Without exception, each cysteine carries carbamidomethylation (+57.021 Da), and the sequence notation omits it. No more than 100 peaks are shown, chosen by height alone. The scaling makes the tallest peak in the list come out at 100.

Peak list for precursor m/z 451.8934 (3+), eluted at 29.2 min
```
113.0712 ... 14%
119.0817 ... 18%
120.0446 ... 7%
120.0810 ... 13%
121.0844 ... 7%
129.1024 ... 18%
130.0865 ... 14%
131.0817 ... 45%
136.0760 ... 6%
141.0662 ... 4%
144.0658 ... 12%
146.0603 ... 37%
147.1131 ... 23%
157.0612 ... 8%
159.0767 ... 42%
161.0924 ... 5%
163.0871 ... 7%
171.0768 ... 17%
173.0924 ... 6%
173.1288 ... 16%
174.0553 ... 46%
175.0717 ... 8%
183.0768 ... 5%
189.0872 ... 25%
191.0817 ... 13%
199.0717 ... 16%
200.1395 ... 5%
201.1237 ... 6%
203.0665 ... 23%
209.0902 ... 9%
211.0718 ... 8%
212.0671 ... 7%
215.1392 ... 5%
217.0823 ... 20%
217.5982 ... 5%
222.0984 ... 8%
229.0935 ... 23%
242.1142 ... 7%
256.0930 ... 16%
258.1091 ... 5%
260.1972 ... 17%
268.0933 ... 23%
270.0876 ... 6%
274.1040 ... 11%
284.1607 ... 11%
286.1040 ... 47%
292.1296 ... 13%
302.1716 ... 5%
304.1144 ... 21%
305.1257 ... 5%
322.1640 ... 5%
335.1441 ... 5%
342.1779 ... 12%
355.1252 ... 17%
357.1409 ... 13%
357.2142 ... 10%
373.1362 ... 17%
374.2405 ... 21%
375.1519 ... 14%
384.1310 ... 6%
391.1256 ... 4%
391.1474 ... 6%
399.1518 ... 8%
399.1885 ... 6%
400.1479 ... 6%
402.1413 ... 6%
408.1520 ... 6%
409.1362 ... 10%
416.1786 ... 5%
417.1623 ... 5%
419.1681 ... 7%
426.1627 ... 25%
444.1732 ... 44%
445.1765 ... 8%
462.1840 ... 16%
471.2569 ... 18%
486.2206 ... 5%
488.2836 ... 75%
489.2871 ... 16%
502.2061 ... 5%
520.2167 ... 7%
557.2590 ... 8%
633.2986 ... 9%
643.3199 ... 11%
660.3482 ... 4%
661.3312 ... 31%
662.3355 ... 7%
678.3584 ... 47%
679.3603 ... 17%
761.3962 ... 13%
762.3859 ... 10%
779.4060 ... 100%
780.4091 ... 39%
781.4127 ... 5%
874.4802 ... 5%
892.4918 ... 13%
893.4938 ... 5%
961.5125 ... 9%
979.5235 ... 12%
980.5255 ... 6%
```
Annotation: [(147.11, "y1 +K"), (260.20, "y2 +L"), (374.24, "y3 +N"), (488.28, "y4 +N"), (678.36, "y5 +W(+3.99)"), (779.41, "y6 +T"), (892.49, "y7 +I"), (979.52, "y8 +S"), (159.08, "b2 +AS"), (274.10, "b3 +D"), (375.15, "b4 +T"), (462.18, "b5 +S"), (129.10, "y1-18"), (130.09, "y1-17"), (357.21, "y3-17"), (471.26, "y4-17"), (661.33, "y5-17"), (761.40, "y6-18"), (762.39, "y6-17"), (874.48, "y7-18"), (961.51, "y8-18"), (141.07, "b2-18"), (256.09, "b3-18"), (357.14, "b4-18"), (444.17, "b5-18"), (557.26, "b6-18"), (131.08, "a2"), (161.09, "internal TS-28"), (171.08, "internal TS-18"), (173.13, "internal SI-28"), (175.07, "internal SD-28"), (189.09, "internal TS"), (199.07, "internal DT-18"), (201.12, "internal SI"), (203.07, "internal SD"), (215.14, "internal IT"), (217.08, "internal DT"), (229.09, "internal NN"), (284.16, "internal TSI-18"), (286.10, "internal SDT-18"), (292.13, "internal TW(+3.99)"), (302.17, "internal TSI"), (304.11, "internal SDT"), (305.13, "internal W(+3.99)N"), (342.18, "internal NNL"), (391.15, "internal SDTS"), (419.17, "internal W(+3.99)NN"), (520.22, "internal TW(+3.99)NN"), (445.18, "b5-18 M+1"), (489.29, "y4 M+1"), (662.34, "y5-17 M+1"), (679.36, "y5 M+1"), (780.41, "y6 M+1"), (781.41, "y6 M+2"), (893.49, "y7 M+1"), (980.53, "y8 M+1")]
Suggested sequence: ASDTSITW(+3.99)NNLK, probable
Explained intensity: 70%
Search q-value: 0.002
Precursor neutral mass: 1352.658 Da
Residues whose order the peaks leave open: A1-S2

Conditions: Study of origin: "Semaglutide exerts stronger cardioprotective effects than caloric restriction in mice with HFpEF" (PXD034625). Sample origin: Mus musculus. Aged female mice were fed a high-fat diet with angiotensin II infusion to model HFpEF, then treated with semaglutide, vehicle or pair feeding, and compared with chow controls. Left ventricle and plasma proteomes were measured. Proteolysis was carried out with trypsin. Precursors were fragmented using HCD.